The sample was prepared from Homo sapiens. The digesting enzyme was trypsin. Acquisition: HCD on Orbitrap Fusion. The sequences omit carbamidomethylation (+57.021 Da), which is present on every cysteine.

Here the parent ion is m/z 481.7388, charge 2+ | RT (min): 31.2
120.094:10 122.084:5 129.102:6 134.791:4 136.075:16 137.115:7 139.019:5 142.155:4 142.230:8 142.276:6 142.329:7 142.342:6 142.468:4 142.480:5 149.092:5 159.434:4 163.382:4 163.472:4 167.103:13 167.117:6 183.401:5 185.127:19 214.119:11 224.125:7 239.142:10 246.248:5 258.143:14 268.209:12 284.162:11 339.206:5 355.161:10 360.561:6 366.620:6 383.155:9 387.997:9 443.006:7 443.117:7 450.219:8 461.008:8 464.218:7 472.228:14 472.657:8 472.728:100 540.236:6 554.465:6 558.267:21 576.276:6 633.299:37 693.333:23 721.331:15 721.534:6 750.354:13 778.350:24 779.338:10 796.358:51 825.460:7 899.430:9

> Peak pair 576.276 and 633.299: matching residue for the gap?
The two peaks differ by 57.023; this matches glycine (G), residue mass 57.021.

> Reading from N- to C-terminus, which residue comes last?
R (arginine).

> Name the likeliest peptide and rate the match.
R[+10.0083]YGGGGYGR[+10.0083]
Conf.: very high, 99%

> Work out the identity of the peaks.
472.728 is parent-18^2; 796.358 is y8; 633.299 is y7; 778.350 is b8; 693.333 is a7; 558.267 is b6; 185.127 is y1; 136.075 is imm Y; 721.331 is b7; 750.354 is a8; 779.338 is y8-17; 576.276 is y6; 167.117 is y1-18

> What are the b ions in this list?
b6, b7 and b8.